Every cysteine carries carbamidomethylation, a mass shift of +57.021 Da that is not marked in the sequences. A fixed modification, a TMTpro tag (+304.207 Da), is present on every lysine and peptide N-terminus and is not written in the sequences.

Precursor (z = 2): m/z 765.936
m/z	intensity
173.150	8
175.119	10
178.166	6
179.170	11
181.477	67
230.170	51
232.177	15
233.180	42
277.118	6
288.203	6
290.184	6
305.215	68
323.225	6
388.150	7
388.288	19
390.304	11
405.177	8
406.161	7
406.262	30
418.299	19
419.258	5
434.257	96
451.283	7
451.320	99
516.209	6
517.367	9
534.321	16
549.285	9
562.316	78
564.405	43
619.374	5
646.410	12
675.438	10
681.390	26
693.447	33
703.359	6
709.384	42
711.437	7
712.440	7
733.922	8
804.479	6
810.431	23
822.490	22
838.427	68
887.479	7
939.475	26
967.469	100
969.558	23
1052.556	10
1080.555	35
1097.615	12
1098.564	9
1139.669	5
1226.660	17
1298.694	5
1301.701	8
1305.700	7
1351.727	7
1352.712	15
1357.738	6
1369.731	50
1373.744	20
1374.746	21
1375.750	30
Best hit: EQFEELK - possible, 50% or EQFEEIK - possible, 50%
These differ only by I and L, which have the same mass.
Neutral mass: 1529.857 Da
Labelled peaks for the leading candidate: 451.320 [y1 +K]; 564.405 [y2 +L]; 693.447 [y3 +E]; 822.490 [y4 +E]; 969.558 [y5 +F]; 1097.615 [y6 +Q]; 434.257 [b1 +E]; 562.316 [b2 +Q]; 709.384 [b3 +F]; 838.427 [b4 +E]; 967.469 [b5 +E]; 1080.555 [b6 +L]; 675.438 [y3-H2O]; 804.479 [y4-H2O]; 406.262 [a1]; 534.321 [a2]; 681.390 [a3]; 810.431 [a4]; 939.475 [a5]; 1052.556 [a6]; 277.118 [FE internal]; 388.150 [FEE-H2O internal]; 405.177 [QFE internal]; 406.161 [FEE internal]; 305.215 [whole tag]

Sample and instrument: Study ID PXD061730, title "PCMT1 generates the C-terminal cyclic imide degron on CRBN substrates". The study covers Homo sapiens and Mus musculus. Experimental condition: run type: fraction series; material: hippocampus; tmt channels: wild type and Crbn knockout mice (4 each); fraction: 14. Protease used: trypsin. Note that the data were acquired on Orbitrap Eclipse with HCD fragmentation.